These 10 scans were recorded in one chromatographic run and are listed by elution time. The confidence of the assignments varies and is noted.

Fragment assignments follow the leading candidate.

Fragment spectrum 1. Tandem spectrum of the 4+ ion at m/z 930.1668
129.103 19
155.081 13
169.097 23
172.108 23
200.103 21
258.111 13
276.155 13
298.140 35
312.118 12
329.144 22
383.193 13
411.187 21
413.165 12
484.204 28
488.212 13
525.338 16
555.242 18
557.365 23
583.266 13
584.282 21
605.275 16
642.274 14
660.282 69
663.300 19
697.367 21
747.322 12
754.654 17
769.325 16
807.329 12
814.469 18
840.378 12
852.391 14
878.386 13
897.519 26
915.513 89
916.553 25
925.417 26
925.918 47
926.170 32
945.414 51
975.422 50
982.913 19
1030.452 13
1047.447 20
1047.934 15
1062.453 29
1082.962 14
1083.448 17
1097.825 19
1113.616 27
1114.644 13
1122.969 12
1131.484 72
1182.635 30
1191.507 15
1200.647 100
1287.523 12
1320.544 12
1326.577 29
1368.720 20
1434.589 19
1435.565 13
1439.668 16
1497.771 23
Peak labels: 129.10 y1-H2O+ | 169.10 internal PA | 172.11 a2+ | 200.10 b2+ | 276.16 y2+ | 298.14 internal PAE | 312.12 b3-NH3+ | 329.14 b3+ | 411.19 b4-NH3+ | 413.17 internal PAEN(deam) | 488.21 y9++ | 555.24 y15+++ | 605.28 y5+ | 663.30 b12-H2O++ | 754.65 y21+++ | 807.33 y7+ | 852.39 b8-H2O+ | 878.39 y8+ | 925.42 y17++ | 925.92 p-NH3++++ | 926.17 p-NH3++++ 13C | 975.42 y9+ | 982.91 y18++ | 1047.45 y19++ | 1062.45 y10+ | 1082.96 y20++ | 1122.97 y21-NH3++ | 1131.48 y21++ | 1191.51 y11+ | 1320.54 y12+ | 1326.58 b12-NH3+ | 1434.59 y13+ | 1439.67 b13-NH3+
Sequences that fit: {"QAEVANQETKEDLPAEN(deam)GETKNEESPASDEAEEK": "80%", "QAEVANQETKEDLPAENGETKN(deam)EESPASDEAEEK": "10%"}
The site of the modification is ambiguous.
Taxon: Bos taurus

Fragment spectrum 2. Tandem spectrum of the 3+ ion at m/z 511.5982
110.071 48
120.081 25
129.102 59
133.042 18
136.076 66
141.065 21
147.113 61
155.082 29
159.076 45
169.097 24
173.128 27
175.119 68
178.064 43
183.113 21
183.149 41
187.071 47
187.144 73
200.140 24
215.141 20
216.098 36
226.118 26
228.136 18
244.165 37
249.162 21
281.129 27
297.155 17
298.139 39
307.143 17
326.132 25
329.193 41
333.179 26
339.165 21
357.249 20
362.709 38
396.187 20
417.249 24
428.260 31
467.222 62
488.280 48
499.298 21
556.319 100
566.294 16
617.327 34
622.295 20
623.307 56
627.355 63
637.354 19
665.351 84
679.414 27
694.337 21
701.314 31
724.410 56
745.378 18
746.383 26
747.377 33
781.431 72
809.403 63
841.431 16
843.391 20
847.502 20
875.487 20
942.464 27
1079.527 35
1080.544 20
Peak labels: 159.08 a2+ | 175.12 y1+ | 187.07 b2+ | 226.12 internal GPA | 228.14 internal GAV | 297.16 internal PAGA | 329.19 y3+ | 339.17 internal P(ox)GPA | 362.71 y8++ | 396.19 internal P(ox)GPAG | 428.26 y4+ | 467.22 internal P(ox)GPAGA | 499.30 y5+ | 556.32 y6+ | 627.36 y7+ | 665.35 y16-NH3++ | 724.41 y8+ | 781.43 y9+
Sequences that fit: {"GEP(ox)GPAGAVGPAGAVGPR": "65%"}

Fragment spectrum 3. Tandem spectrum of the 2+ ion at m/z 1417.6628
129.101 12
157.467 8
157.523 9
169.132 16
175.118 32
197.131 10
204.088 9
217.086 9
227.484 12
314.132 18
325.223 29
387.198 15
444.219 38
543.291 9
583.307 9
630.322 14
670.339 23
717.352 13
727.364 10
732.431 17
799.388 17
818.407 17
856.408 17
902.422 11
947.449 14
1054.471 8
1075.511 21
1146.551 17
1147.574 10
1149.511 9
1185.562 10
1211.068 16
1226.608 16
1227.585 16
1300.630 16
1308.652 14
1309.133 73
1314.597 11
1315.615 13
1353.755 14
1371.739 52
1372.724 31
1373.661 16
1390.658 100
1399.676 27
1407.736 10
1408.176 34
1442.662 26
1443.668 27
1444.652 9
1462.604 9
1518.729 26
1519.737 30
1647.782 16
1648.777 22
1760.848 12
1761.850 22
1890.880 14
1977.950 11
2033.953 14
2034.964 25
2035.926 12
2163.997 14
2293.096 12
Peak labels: 169.13 internal PV-CO | 175.12 y1+ | 197.13 internal PV | 217.09 b2+ | 314.13 b3+ | 325.22 internal PVK | 387.20 y3+ | 444.22 y4+ | 543.29 y5+ | 583.31 internal PVKEE | 630.32 y6+ | 670.34 b6+ | 717.35 y7+ | 799.39 b7+ | 818.41 y8+ | 856.41 b8+ | 947.45 y9+ | 1054.47 b10-H2O+ | 1075.51 y10+ | 1146.55 y11+ | 1185.56 b11+ | 1314.60 b12+ | 1390.66 y13+ | 1408.18 p-NH3++ | 1442.66 b13+ | 1443.67 b13+ 13C | 1518.73 y14+ | 1519.74 y14+ 13C | 1647.78 y15+ | 1648.78 y15+ 13C | 1760.85 y16+ | 1761.85 y16+ 13C | 2033.95 y19+ | 2034.96 y19+ 13C
Sequences that fit: {"SEPVKEEGSELEQPFAQETSSVGPDR via the M+2 peak": "99%"}
Mods: none
Calculated mass: 2831.3097 Da
Bond coverage: 19 of 25

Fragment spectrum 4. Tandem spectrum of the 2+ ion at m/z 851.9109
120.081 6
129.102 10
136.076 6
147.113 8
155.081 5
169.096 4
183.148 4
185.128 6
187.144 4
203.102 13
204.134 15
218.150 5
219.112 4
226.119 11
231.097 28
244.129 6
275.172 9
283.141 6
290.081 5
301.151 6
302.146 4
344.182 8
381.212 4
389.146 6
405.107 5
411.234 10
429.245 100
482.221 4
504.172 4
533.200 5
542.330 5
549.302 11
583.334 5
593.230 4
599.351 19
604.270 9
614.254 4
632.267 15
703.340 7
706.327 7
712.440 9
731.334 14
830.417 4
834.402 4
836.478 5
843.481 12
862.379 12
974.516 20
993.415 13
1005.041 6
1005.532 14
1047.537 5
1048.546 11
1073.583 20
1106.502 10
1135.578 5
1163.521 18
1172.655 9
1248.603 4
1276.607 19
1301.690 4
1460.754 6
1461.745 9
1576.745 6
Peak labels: none made
Sequences that fit: none found

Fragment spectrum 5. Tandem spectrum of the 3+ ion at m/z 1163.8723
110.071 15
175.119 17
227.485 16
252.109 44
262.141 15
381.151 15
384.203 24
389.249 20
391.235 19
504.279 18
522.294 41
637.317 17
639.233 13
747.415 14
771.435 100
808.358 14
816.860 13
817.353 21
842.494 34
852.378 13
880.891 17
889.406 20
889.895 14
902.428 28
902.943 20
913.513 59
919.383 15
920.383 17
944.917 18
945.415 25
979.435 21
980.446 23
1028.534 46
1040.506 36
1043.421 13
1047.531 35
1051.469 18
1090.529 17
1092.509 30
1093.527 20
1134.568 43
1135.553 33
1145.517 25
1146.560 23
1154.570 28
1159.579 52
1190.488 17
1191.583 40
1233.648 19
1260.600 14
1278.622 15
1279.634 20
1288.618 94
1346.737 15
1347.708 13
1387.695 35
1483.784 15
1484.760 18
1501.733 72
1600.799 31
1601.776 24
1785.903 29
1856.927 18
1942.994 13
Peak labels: 110.07 imm. H | 175.12 y1+ | 252.11 b2+ | 381.15 b3+ | 389.25 y3+ | 504.28 y4+ | 639.23 b5+ | 771.44 y7+ | 816.86 b13++ | 852.38 b14++ | 880.89 b15++ | 913.51 y9+ | 944.92 b16++ | 945.42 b16++ 13C | 1028.53 y10+ | 1043.42 b8+ | 1051.47 b18++ | 1159.58 y11+ | 1190.49 b9+ | 1279.63 y24-NH3++ | 1288.62 y12+ | 1387.70 y13+ | 1501.73 y14+ | 1600.80 y15+ | 1785.90 y17+ | 1856.93 y18+
Sequences that fit: {"NHEEEM(ox)KEFSNQLAGQVNVEMDAAPAVDLTR via the M+1 peak": "99%"}
Mods: oxidation on M6
Calculated mass: 3487.5984 Da
Bond coverage: 19 of 30
Taxon: Bos taurus

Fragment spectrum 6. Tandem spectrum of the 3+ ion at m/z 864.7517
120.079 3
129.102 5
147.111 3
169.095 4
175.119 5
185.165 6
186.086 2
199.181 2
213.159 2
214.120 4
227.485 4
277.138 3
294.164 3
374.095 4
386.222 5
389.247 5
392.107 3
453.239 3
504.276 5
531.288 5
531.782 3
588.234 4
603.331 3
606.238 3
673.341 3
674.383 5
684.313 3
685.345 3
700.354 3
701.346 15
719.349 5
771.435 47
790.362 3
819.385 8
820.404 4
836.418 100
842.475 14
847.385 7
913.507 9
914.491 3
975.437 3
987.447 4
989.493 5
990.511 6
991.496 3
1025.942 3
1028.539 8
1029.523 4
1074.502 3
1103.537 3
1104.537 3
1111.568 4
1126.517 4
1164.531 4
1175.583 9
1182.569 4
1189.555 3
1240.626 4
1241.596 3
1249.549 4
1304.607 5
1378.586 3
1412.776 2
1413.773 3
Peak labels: 120.08 imm. F | 175.12 y1+ | 386.22 y7++ | 389.25 y3+ | 504.28 y4+ | 588.23 b5-H2O+ | 674.38 y6+ | 719.35 b6+ | 771.44 y7+ | 790.36 b7+ | 842.48 y8+ | 847.39 b8+ | 913.51 y9+ | 975.44 b9+ | 1028.54 y10+ | 1074.50 b10+ | 1111.57 y11-CH4SO+ | 1175.58 y11+ | 1304.61 y12+
Sequences that fit: {"EFSNQLAGQVNVEM(ox)DAAPAVDLTR via the M+1 peak": "85%", "EFSNQLAGQVN(deam)VEM(ox)DAAPAVDLTR": "15%"}
The extra dalton could be deamidation or an isotope peak.
Mods: oxidation on M14
Calculated mass: 2590.2333 Da
Bond coverage: 15 of 23
Taxon: Bos taurus

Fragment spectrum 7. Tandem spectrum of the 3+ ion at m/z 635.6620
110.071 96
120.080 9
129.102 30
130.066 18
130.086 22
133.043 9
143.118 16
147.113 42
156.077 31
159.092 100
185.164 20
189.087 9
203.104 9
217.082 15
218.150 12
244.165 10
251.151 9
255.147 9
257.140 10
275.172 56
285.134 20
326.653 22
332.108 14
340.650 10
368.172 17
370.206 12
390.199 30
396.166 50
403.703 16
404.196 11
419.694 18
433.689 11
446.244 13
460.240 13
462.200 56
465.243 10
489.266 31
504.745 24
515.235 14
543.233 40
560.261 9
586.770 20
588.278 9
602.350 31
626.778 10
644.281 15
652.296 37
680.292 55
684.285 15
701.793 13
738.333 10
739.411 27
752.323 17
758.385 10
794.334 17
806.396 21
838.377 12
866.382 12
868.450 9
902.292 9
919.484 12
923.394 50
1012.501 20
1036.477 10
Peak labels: 110.07 imm. H | 120.08 imm. F | 156.08 y1+ | 185.16 a2+ | 255.15 y2+ | 403.70 b7++ | 460.24 b8++ | 465.24 b4+ | 588.28 y5+ | 758.39 y7+ | 806.40 b7+ | 919.48 b8+
Sequences that fit: {"VIHDHFGIVEGLMTTVH": "80%"}

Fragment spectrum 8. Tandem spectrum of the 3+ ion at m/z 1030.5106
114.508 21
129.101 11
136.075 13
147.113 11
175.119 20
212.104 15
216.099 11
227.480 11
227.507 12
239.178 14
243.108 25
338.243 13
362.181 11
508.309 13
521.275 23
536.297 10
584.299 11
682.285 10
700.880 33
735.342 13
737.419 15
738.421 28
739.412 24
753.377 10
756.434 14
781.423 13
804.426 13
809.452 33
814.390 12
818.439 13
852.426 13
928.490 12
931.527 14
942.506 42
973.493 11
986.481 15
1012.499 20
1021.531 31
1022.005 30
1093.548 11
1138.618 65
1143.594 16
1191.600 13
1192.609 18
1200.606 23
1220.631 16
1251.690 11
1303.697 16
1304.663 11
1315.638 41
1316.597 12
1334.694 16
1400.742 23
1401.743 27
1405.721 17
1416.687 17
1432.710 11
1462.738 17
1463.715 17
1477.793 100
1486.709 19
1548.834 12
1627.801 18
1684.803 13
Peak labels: 129.10 y1-H2O+ | 147.11 y1+ | 212.10 internal GPG | 243.11 internal NAG | 521.28 y4+ | 781.42 y6+ | 814.39 y14++ | 818.44 b8+ | 928.49 y7+ | 931.53 b9+ | 1143.59 y9+ | 1200.61 y10+ | 1220.63 b12+ | 1315.64 y11+ | 1334.69 b13+ | 1405.72 b14+ | 1416.69 y12+ | 1462.74 b15+ | 1463.72 b28-NH3++ | 1627.80 y14+ | 1684.80 y15+
Sequences that fit: {"LKHEGPGVLSMANAGPNTN(deam)GSQFFIC(cam)TIK": "98%"}
Mods: deamidation on N19 and carbamidomethylation on C26
Calculated mass: 3088.5110 Da
Mass error: -0.3 ppm
Bond coverage: 14 of 28
Taxon: Bos taurus

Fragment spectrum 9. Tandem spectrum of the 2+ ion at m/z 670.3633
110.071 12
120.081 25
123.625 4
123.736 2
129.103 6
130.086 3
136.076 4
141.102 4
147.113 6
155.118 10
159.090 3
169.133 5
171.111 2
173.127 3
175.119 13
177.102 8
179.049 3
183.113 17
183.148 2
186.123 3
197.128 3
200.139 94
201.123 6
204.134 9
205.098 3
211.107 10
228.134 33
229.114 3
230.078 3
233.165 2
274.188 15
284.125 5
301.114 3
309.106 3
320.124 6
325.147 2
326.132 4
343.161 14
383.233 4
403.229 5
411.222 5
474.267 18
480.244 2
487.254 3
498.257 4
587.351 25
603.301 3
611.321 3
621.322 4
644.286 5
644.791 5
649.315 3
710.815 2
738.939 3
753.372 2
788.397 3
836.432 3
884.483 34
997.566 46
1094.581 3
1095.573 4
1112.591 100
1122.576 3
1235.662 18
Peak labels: 173.13 internal SI-CO | 175.12 y1+ | 183.11 internal SI-H2O | 200.14 a2+ | 201.12 internal SI | 211.11 b2-NH3+ | 228.13 b2+ | 274.19 y2+ | 325.15 b3-H2O+ | 326.13 b3-NH3+ | 343.16 b3+ | 403.23 y3+ | 411.22 internal LD(-h2o)SI | 474.27 y4+ | 587.35 y5+ | 753.37 b7+ | 884.48 y8+ | 997.57 y9+ | 1094.58 y10-H2O+ | 1095.57 y10-NH3+ | 1112.59 y10+
Sequences that fit: {"NLDLD(-h2o)SIIAEVR": "50%", "NLDLDS(-h2o)IIAEVR": "35%"}
The site of the modification is ambiguous.
Taxon: Bos taurus

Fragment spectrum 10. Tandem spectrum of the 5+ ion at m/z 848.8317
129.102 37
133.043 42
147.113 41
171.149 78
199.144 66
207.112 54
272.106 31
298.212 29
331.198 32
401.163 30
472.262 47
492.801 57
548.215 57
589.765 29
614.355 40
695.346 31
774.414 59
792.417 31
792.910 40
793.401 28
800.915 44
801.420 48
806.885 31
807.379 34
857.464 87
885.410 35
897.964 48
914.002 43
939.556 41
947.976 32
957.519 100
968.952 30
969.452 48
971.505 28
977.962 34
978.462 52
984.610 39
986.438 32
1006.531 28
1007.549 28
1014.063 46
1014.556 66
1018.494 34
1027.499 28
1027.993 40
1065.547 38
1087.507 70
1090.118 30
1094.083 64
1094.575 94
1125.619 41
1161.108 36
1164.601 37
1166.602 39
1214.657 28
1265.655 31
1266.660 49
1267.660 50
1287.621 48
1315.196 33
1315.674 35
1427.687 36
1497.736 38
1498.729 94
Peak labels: 129.10 y1-H2O+ | 133.04 imm. C(cam) | 147.11 y1+ | 272.11 b2+ | 401.16 b3-H2O+ | 492.80 y8++ | 548.22 b4+ | 614.36 y10++ | 792.42 y13-NH3++ | 800.92 y13++ | 801.42 y13++ 13C | 806.89 b13++ | 857.46 y14++ | 914.00 y15++ | 957.52 y16++ | 968.95 b17-H2O++ | 969.45 b17-NH3++ | 977.96 b17++ | 978.46 b17++ 13C | 984.61 y8+ | 1014.06 y17++ | 1014.56 y17++ 13C | 1018.49 b18-H2O++ | 1027.50 b18++ | 1027.99 b18++ 13C | 1094.08 y18++
Sequences that fit: {"C(pyrocam)KFEPPLFHPNVYPSGTVC(cam)LSILEEDKDWRPAITIK": "40%"}

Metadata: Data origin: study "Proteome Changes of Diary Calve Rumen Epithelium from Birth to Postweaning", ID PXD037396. The analysed material came from Bos taurus. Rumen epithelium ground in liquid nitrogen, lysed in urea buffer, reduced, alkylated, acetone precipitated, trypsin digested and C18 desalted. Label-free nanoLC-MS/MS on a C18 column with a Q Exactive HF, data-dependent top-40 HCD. Sample details: strain: Holstein; material: rumen epithelium. Peptides were generated by digestion with trypsin. Run on Q Exactive HF, fragmented with HCD.